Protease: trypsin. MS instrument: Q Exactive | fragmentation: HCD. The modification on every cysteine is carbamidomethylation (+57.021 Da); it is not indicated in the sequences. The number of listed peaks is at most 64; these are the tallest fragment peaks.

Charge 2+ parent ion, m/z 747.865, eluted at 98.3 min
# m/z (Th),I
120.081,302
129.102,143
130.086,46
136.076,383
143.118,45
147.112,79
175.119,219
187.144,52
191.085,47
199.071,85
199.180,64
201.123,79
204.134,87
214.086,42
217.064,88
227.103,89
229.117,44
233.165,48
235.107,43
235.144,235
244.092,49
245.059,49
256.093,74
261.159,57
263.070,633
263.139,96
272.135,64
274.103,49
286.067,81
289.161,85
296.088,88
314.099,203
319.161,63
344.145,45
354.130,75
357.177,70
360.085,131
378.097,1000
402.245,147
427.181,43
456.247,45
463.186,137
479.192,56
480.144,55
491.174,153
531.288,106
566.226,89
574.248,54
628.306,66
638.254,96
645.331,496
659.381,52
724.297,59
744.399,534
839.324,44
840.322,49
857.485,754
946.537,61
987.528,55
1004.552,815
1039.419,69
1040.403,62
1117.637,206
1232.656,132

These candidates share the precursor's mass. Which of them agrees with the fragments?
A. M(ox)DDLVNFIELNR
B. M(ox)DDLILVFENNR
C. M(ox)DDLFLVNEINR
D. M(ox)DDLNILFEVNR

The answer is M(ox)DDLFLVNEINR, option C.

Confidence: secure, 99%
Peak identities:
| m/z | ion |
|---|---|
| 175.119 | y1 |
| 289.161 | y2 |
| 402.245 | y3 |
| 531.288 | y4 |
| 645.331 | y5 |
| 744.399 | y6 |
| 857.485 | y7 |
| 1004.552 | y8 |
| 1117.637 | y9 |
| 1232.656 | y10 |
| 263.070 | b2 |
| 378.097 | b3 |
| 638.254 | b5 |
| 272.135 | y2-NH3 |
| 628.306 | y5-NH3 |
| 987.528 | y8-NH3 |
| 199.071 | b2-CH4SO |
| 245.059 | b2-H2O |
| 314.099 | b3-CH4SO |
| 360.085 | b3-H2O |
| 427.181 | b4-CH4SO |
| 574.248 | b5-CH4SO |
| 201.123 | int(DL-CO) |
| 229.117 | int(DL) |
| 233.165 | int(LF-CO) |
| 244.092 | int(NE) |
| 261.159 | int(LF) |
| 344.145 | int(DDL) |
| 357.177 | int(NEI) |
| 456.247 | int(LVNE) |
| 120.081 | imm. F |